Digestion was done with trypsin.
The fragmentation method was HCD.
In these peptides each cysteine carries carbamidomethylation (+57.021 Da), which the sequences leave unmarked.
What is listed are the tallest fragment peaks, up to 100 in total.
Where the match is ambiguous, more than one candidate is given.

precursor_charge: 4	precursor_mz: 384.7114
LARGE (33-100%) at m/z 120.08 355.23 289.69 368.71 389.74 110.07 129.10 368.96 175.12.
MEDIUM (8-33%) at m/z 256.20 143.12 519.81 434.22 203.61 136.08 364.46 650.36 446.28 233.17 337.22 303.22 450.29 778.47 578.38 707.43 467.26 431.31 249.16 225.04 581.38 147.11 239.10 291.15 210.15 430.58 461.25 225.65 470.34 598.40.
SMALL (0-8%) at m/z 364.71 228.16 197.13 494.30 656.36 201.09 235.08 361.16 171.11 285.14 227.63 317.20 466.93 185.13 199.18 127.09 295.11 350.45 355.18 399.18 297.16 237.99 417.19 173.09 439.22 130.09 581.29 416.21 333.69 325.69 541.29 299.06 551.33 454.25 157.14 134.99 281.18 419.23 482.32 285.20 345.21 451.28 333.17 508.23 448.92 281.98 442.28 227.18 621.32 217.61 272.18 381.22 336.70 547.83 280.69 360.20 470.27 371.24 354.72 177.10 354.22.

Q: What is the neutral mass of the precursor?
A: The expression (m/z − 1.00728) × 4 evaluates to 1534.816 Da.

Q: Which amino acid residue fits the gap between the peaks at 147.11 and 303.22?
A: The difference is 156.11, which corresponds to arginine (R), residue mass 156.10.

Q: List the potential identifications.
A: M(+15.99)VNHFIAEFKRK
Reliability: very strong, 99%

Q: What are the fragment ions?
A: 120.08 = Imm-F; 289.69 = y4++; 368.71 = p-CH4SO++++; 389.74 = y6++; 110.07 = Imm-H; 129.10 = y1-H2O; 368.96 = p-CH4SO++++ 13C; 519.81 = y8++; 434.22 = b4-CH4SO; 446.28 = y7++; 303.22 = y2; 778.47 = y6; 578.38 = y4; 707.43 = y5; 431.31 = y3; 147.11 = y1; 430.58 = y10+++; 399.18 = internal NHF; 297.16 = b3-CH4SO; 130.09 = y1-NH3; 581.29 = b5-CH4SO; 281.18 = y4-NH3++; 285.20 = y2-H2O; 345.21 = y5-H2O++; 381.22 = y6-NH3++; 354.22 = y5++

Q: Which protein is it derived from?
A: Heat shock cognate 71 kDa protein (HSPA8, P11142), residues 237 to 248.

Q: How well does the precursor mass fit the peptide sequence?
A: The m/z should be 384.7092 in theory, so the error is +5.6 ppm.